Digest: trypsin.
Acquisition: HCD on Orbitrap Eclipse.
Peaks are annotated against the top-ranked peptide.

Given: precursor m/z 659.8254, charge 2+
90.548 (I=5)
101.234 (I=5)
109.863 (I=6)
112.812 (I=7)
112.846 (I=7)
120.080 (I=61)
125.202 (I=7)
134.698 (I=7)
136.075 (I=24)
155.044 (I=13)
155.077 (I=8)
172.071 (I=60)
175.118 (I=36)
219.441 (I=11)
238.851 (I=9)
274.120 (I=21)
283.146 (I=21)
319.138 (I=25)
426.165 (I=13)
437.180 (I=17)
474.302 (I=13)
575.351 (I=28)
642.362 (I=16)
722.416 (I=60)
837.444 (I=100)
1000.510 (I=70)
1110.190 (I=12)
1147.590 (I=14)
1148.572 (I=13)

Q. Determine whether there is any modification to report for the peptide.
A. None.

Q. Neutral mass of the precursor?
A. Evaluating 2 × (m/z − 1.00728) gives 1317.636 Da.

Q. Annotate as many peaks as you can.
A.
mz,ion
175.118,y1 +R
474.302,y4 +SLV
575.351,y5 +T
722.416,y6 +F
837.444,y7 +D
1000.510,y8 +Y
172.071,b2 +GN
319.138,b3 +F
155.044,b2-NH3
426.165,internal FYD
120.080,Imm-F
136.075,Imm-Y

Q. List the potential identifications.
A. GNFYDFTSLVR (0.99)

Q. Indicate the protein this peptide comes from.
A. Vacuolar protein sorting-associated protein 26B (VPS26B, Q9T091), residues 82 to 92; it is shared, with other genes numbering 3.

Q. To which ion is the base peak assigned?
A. The signal at m/z 837.444 corresponds to y7, namely the last 7 residues (DFTSLVR), charge 1+.

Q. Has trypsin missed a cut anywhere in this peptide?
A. Count: 0.

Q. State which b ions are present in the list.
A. b2 and b3.